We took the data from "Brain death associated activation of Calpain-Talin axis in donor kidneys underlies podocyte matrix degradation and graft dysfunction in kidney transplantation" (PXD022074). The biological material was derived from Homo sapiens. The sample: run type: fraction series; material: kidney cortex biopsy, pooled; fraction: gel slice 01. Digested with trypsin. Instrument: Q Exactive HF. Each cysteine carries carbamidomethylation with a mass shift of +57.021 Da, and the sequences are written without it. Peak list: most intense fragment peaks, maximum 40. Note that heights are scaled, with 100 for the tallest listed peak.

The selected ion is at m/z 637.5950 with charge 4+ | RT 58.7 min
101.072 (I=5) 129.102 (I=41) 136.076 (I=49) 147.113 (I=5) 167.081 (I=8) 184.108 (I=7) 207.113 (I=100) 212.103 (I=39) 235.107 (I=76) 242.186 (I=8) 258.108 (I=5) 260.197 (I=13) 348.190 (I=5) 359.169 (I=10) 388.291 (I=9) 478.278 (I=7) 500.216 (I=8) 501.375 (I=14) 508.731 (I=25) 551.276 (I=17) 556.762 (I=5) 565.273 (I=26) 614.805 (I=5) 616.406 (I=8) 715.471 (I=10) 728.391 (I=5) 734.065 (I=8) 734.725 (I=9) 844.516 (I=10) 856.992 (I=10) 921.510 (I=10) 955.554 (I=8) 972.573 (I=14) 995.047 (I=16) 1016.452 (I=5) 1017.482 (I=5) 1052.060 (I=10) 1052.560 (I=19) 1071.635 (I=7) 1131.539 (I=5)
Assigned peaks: 147.113 y1 +K; 260.197 y2 +L; 388.291 y3 +K; 501.375 y4 +L; 616.406 y5 +D; 715.471 y6 +V; 844.516 y7 +E; 972.573 y8 +Q; 1071.635 y9 +V; 856.992 y15++; 921.510 y16++ +E; 995.047 y17++ +F; 1052.060 y18++ +N; 734.065 y19+++ +P; 235.107 b2 +AY; 348.190 b3 +I; 129.102 y1-H2O; 242.186 y2-H2O; 955.554 y8-NH3; 478.278 y8-NH3++; 207.113 a2; 184.108 int PN-CO; 212.103 int PN; 258.108 int QE; 359.169 int PNF; 101.072 Imm-Q; 136.076 Imm-Y; 1052.560 y18++ 13C
Peptide call: AYIPNFESGRNNLVQEVDLKLK 0.99
Error: +0.6 ppm
Explained intensity: 81%
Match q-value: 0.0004
Protein: Low-density lipoprotein receptor-related protein 2 (LRP2, P98164)
Protein's organism: Homo sapiens
Residues the ladder does not order: A1-Y2, S8-L13